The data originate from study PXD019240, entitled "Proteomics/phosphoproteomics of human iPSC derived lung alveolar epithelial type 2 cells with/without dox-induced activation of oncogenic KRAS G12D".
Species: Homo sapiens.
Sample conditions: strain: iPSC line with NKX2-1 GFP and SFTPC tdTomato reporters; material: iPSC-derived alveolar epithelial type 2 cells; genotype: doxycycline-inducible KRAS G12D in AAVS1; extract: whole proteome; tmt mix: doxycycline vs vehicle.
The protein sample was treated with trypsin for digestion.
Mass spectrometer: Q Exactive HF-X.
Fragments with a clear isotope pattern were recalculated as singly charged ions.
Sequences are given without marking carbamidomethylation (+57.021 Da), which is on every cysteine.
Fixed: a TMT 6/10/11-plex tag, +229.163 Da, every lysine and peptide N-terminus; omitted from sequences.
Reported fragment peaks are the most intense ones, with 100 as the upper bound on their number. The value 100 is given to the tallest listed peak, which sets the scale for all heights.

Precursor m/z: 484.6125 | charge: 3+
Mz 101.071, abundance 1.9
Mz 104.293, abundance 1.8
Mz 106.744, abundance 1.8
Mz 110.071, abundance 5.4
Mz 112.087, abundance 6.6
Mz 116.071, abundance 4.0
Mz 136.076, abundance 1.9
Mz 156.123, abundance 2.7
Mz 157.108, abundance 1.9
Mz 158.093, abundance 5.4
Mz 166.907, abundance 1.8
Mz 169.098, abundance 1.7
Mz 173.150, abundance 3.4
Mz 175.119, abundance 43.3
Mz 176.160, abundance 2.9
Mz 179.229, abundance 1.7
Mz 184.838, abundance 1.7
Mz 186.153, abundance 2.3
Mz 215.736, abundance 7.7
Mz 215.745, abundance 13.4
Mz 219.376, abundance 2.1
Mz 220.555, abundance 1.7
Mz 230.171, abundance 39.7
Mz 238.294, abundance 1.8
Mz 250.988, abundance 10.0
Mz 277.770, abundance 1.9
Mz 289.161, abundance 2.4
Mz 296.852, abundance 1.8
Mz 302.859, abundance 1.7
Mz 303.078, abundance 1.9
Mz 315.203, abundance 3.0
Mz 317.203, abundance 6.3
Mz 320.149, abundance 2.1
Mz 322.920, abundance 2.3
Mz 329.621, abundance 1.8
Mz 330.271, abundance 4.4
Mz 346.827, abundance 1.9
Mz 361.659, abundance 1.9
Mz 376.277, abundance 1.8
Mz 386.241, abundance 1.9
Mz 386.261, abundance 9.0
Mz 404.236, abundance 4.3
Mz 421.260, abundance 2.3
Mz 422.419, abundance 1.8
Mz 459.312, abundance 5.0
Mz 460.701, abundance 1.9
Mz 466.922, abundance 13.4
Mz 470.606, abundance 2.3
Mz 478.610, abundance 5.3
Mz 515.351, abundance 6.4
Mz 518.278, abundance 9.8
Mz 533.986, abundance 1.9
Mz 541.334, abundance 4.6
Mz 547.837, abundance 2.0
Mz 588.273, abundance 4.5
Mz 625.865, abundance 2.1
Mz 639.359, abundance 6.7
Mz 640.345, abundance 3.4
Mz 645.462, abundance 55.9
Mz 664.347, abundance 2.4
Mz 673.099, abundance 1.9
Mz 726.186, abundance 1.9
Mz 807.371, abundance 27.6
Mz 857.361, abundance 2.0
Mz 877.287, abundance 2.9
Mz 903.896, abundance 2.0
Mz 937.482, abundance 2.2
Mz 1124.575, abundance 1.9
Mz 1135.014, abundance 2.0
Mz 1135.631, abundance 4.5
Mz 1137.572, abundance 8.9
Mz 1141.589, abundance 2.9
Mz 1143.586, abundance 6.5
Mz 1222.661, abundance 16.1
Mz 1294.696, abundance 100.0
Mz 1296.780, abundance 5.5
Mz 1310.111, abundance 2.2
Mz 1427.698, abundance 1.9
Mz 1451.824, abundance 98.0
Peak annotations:
mz,ion
175.119,y(1) +R
645.462,y(3) +LK
1135.631,y(8)
317.203,b(1) +S
404.236,b(2) +S
518.278,b(3) +N
807.371,b(6) +SSD
639.359,b(8)++ +LK
157.108,y(1)-H2O
158.093,y(1)-NH3
515.351,y(2)-NH3
478.610,prec-H2O+++
1451.824,prec
112.087,imm(R-NH3)
230.171,cleaved tag
Assignment: SSNSSDLKR
Assignment confidence: highly likely
Modified residues: only the fixed ones
Formula: C54[13C]8H108N16[15N]2O21
Calculated monoisotopic mass: 1450.8146 Da
Cleavages seen: 5 of 8
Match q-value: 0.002
Observed mass: 1450.816 Da